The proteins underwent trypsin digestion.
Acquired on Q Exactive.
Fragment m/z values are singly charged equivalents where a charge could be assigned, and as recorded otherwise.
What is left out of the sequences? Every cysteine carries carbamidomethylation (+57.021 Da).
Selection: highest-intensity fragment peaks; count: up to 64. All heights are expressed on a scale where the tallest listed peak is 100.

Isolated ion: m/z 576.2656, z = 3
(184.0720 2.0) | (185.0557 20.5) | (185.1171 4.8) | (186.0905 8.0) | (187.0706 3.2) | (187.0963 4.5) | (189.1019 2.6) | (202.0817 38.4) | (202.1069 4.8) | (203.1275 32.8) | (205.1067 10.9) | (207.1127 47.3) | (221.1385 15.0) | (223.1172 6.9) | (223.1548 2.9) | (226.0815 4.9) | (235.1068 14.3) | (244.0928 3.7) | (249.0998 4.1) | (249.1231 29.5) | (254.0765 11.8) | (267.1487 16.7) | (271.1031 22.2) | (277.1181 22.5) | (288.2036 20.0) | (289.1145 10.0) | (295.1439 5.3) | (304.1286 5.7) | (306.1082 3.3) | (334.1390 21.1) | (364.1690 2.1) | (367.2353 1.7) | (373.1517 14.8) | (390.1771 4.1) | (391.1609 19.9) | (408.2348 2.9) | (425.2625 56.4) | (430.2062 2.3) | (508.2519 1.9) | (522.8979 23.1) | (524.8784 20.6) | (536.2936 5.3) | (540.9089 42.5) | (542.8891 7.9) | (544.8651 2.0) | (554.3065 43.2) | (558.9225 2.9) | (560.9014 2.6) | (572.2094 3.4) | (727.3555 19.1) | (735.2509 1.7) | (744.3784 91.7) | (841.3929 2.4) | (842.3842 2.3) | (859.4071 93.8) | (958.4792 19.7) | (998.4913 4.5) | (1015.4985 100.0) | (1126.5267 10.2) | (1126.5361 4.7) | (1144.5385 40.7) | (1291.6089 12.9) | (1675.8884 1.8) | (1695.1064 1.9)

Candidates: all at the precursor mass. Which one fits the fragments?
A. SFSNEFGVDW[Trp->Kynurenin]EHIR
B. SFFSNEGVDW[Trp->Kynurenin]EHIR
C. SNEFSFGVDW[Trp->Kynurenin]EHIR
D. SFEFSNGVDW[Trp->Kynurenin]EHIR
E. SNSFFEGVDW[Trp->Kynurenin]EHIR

The answer is E, SNSFFEGVDW[Trp->Kynurenin]EHIR.

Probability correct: 90%
Annotation:
| m/z | ion |
|---|---|
| 184.0720 | b2-H2O |
| 185.0557 | b2-NH3 |
| 187.0706 | int(EG) |
| 202.0817 | b2 |
| 207.1127 | int(SF-CO) |
| 235.1068 | int(SF) |
| 249.1231 | int(FE-CO) |
| 267.1487 | int(FF-CO) |
| 271.1031 | b3-H2O |
| 277.1181 | int(FE) |
| 288.2036 | y2 |
| 289.1145 | b3 |
| 295.1439 | int(FF) |
| 306.1082 | int(DW[Trp->Kynurenin]) |
| 334.1390 | int(FEG) |
| 408.2348 | y3-NH3 |
| 425.2625 | y3 |
| 430.2062 | y6^2+ |
| 508.2519 | y8^2+ |
| 536.2936 | y4-H2O |
| 554.3065 | y4 |
| 572.2094 | int(DW[Trp->Kynurenin]EH) |
| 727.3555 | y5-NH3 |
| 744.3784 | y5 |
| 841.3929 | y6-H2O |
| 842.3842 | y6-NH3 |
| 859.4071 | y6 |
| 958.4792 | y7 |
| 1015.4985 | y8 |
| 1126.5267 | y9-H2O |
| 1144.5385 | y9 |
| 1291.6089 | y10 |